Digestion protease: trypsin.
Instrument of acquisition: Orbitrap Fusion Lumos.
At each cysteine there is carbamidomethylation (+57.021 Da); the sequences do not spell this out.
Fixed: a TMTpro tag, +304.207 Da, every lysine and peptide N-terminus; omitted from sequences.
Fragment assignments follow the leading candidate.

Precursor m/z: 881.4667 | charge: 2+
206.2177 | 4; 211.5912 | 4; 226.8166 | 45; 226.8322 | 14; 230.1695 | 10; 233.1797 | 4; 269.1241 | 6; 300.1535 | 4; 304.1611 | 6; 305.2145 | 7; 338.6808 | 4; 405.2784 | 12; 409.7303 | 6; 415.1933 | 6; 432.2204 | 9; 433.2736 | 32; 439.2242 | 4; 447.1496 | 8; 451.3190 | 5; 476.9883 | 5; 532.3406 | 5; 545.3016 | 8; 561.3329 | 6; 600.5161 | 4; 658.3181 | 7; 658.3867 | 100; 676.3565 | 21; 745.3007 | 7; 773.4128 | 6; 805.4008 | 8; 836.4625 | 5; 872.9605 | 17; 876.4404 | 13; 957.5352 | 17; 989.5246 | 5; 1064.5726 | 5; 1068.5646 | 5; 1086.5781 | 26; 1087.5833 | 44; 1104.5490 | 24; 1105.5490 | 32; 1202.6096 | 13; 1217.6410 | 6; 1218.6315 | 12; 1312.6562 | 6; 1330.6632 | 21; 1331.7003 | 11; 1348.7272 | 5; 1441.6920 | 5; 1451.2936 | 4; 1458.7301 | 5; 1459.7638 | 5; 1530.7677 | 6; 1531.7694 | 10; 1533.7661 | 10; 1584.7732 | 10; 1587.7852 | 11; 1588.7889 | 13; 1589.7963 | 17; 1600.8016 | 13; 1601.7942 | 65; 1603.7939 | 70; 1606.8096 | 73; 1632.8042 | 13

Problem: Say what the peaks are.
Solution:
304.1611	y2 +ER
432.2204	y3 +Q
545.3016	y4 +L
658.3867	y5 +L
773.4128	y6 +D
957.5352	y8 +AL
1086.5781	y9 +E
433.2736	b1 +Q
561.3329	b2 +Q
676.3565	b3 +D
805.4008	b4 +E
876.4404	b5 +A
989.5246	b6 +L
1104.5490	b7 +D
1217.6410	b8 +L
415.1933	y3-NH3
1068.5646	y9-H2O
405.2784	a1
872.9605	p-NH3(2+)
300.1535	int. ALD
305.2145	cleaved tag
1105.5490	b7 isotope

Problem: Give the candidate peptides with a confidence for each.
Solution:
1) QQDEALDLLQER (99%)